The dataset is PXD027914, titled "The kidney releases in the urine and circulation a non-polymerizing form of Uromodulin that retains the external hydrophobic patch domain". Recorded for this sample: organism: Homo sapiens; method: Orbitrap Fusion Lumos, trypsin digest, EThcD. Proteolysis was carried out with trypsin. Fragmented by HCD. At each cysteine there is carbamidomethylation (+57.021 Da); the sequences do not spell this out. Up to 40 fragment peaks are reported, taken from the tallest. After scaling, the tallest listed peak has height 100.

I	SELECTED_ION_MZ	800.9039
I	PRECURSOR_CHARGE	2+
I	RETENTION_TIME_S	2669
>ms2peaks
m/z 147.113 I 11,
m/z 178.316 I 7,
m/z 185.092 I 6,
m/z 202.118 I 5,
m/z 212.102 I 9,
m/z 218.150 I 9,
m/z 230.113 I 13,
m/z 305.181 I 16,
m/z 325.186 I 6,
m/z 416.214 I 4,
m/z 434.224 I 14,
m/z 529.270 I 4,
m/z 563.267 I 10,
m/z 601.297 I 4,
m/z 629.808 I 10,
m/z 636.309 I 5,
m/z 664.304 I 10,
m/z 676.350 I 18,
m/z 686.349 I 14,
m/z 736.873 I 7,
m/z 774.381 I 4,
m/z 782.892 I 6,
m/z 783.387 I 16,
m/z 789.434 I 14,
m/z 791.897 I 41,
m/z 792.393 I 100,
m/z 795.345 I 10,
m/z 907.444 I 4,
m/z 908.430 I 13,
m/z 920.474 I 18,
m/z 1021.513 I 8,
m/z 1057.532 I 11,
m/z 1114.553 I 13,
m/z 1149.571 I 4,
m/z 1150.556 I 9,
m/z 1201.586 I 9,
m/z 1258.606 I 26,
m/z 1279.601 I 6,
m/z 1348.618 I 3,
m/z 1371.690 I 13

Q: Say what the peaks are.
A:
| m/z | ion |
|---|---|
| 147.113 | y1 +K |
| 218.150 | y2 +A |
| 305.181 | y3 +S |
| 434.224 | y4 +E |
| 563.267 | y5 +E |
| 676.350 | y6 +L |
| 789.434 | y7 +I |
| 920.474 | y8 +M |
| 1057.532 | y9 +H |
| 529.270 | y9++ |
| 1114.553 | y10 +G |
| 1201.586 | y11 +S |
| 601.297 | y11++ |
| 1258.606 | y12 +G |
| 629.808 | y12++ |
| 1371.690 | y13 +L |
| 686.349 | y13++ |
| 736.873 | y14++ +T |
| 230.113 | b2 +QT |
| 416.214 | y4-H2O |
| 212.102 | b2-H2O |
| 325.186 | b3-H2O |
| 664.304 | b7-NH3 |
| 795.345 | b8-NH3 |
| 907.444 | b9-H2O |
| 908.430 | b9-NH3 |
| 1021.513 | b10-NH3 |
| 1149.571 | b11-H2O |
| 1150.556 | b11-NH3 |
| 1279.601 | b12-NH3 |
| 202.118 | a2 |
| 791.897 | prec-H2O++ |
| 792.393 | prec-NH3++ |

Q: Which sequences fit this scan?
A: QTLGSGHMILEESAK (0.99)

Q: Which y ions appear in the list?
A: y1, y2, y3, y4, y5, y6, y7, y8, y9, y10, y11, y12, y13 and y14.

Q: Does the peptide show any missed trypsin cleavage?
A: There are none.